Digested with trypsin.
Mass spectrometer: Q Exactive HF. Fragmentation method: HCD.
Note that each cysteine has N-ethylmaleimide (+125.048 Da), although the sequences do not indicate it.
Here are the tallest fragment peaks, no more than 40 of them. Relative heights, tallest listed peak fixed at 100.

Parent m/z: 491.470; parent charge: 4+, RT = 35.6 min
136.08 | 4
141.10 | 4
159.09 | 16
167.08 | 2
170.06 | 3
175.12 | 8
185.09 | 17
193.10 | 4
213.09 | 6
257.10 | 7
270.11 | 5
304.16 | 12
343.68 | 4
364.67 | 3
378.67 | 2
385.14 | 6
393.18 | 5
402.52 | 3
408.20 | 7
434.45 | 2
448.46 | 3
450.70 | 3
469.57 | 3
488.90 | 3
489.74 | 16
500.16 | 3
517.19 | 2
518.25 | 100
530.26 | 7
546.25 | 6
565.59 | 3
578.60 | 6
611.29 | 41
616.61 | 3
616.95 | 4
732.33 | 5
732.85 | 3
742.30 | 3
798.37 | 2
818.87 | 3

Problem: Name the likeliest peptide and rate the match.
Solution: DPGDDK[+114.0429]WGYERPEER
Conf.: near certain, 99%
Close rivals: none

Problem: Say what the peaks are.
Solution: 136.08 = Imm-Y, 159.09 = Imm-W, 175.12 = y(1), 185.09 = a(2), 213.09 = b(2), 270.11 = b(3), 304.16 = y(2), 343.68 = y(5)^2+, 385.14 = b(4), 408.20 = y(6)^2+, 489.74 = y(7)^2+, 500.16 = b(5), 518.25 = y(8)^2+, 530.26 = y(4), 611.29 = y(9)^2+, 616.61 = y(14)^3+, 616.95 = y(14)^3+ iso1, 742.30 = b(6), 798.37 = y(6)-NH3

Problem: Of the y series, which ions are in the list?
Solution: y1, y2, y4, y5, y6, y7, y8, y9 and y14.

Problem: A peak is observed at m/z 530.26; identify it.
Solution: The identity of the m/z 530.26 peak is y(4): the last 4 residues (PEER), charge 1+.

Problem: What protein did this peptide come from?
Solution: Probable ubiquitin-conjugating enzyme E2 7 (ubc-7, P34477), residues 94 to 108.

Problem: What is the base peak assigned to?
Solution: You are looking at y(8)^2+ at m/z 518.25, which corresponds to the last 8 residues (GYERPEER), charge 2+.